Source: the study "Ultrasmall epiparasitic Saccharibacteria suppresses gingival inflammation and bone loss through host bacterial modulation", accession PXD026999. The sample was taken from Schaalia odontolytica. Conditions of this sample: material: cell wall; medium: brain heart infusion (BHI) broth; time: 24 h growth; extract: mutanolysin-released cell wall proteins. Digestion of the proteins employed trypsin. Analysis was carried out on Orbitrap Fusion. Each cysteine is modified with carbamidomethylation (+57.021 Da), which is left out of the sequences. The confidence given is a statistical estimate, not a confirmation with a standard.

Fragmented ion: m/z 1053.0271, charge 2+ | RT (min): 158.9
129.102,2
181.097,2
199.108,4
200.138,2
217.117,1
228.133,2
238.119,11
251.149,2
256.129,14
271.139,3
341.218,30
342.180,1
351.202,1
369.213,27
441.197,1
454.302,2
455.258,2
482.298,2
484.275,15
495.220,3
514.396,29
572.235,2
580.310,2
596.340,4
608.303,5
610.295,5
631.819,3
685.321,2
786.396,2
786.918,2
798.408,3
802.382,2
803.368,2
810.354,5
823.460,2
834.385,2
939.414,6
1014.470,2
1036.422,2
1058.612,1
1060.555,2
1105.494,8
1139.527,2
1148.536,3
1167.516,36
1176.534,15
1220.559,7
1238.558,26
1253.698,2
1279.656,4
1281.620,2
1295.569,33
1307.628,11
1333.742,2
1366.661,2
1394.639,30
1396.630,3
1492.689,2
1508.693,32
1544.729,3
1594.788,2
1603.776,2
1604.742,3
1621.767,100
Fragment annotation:
internal PT-H2O: 181.097
internal PT: 199.108
internal NI-CO: 200.138
internal NI: 228.133
internal PTG-H2O: 238.119
b2+: 251.149
internal PTG: 256.129
internal GVN: 271.139
internal IAGV: 341.218
y4-H2O+: 369.213
y5+: 484.275
b4+: 495.220
a5+: 580.310
b5+: 608.303
b15-H2O++: 802.382
b7+: 810.354
b8+: 939.414
b9-H2O+: 1036.422
a10+: 1139.527
b10+: 1167.516
b11-H2O+: 1220.559
b11+: 1238.558
b12+: 1295.569
b13+: 1394.639
b14+: 1508.693
b15-H2O+: 1603.776
b15-NH3+: 1604.742
b15+: 1621.767
Candidate peptides:
1. HLDEISDEDIAGVNIPTGIP (99%)
Mods: none
Calculated monoisotopic mass: 2104.0324 Da
Matched intensity: 75%
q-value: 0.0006
Observed mass: 2104.040 Da
Specificity: one end was not made by the enzyme
Order not fixed by the main ion series: H1-L2, D3-E4, S6-D7, D9-I10, P16-P20